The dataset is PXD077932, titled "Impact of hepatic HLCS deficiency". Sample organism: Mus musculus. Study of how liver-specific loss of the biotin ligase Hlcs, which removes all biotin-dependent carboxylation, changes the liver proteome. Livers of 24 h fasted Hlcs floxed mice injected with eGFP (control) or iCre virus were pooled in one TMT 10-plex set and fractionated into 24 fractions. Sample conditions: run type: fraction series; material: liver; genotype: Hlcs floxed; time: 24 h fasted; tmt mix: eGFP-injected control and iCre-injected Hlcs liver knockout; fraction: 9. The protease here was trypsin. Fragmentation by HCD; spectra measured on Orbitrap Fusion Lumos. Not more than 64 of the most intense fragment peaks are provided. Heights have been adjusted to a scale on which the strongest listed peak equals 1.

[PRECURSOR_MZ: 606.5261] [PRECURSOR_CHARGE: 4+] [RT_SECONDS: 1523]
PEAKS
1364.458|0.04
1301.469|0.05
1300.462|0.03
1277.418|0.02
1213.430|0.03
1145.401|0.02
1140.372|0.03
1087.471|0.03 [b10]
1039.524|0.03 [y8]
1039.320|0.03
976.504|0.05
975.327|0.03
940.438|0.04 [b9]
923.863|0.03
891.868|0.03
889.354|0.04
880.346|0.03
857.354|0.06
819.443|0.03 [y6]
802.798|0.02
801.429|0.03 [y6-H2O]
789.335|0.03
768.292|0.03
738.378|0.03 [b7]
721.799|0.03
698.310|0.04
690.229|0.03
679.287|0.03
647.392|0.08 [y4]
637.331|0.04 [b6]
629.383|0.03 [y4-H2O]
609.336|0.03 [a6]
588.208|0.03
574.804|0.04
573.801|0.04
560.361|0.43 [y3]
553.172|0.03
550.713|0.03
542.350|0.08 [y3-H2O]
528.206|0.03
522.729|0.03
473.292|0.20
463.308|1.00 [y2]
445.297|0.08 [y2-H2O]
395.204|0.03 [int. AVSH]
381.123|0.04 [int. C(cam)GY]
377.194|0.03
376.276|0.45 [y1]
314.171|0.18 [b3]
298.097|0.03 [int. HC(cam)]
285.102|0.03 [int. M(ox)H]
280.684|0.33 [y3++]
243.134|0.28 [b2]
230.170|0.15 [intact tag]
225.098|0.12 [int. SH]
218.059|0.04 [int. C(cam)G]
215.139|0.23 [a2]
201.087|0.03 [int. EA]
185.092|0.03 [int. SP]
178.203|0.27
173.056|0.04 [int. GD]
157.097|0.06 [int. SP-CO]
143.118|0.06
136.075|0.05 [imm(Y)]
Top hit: LEAVSHTSDM(ox)HC(cam)GYGDSPSK(tmt)
Chance of being right: 0.99
Mods: oxidation on M10, carbamidomethylation on C12 and a TMT 6/10/11-plex tag on K20 | Chemical formula: C97[13C]4H156N27[15N]O37S2 | Precursor error: +0.9 ppm | Cleavages seen: 12 of 19 | Precursor neutral mass: 2422.075 Da